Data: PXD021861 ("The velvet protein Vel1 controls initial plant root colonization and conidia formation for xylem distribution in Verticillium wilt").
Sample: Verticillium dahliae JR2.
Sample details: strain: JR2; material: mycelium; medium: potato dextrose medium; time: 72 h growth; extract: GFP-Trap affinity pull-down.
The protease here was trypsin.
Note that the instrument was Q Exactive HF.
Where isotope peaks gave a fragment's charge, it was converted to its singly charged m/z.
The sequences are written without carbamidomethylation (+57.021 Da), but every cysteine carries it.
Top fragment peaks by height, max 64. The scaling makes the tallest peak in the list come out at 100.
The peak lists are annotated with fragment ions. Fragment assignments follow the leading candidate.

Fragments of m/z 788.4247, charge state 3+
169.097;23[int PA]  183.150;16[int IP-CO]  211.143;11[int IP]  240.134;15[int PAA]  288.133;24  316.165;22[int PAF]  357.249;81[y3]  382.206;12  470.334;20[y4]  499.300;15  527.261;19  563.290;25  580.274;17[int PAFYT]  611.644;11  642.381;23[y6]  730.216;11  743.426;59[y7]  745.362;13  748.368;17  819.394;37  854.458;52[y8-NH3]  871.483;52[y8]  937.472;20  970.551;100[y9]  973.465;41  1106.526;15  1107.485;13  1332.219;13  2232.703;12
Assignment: GIPAFYTPAAFGTVVQTGDLPLK
Probability: 0.90
Modified residues: none; Molecular formula: C112H171N25O31; Monoisotopic mass: 2362.2573 Da; Precursor mass error: -2.1 ppm; Protein match: Succinyl-CoA:3-ketoacid-coenzyme A transferase (BJF96_g8324, A0A2J8EQI3); Precursor neutral mass: 2362.252 Da; Order not fixed by the main ion series: G1-V14, G18-D19, P21-K23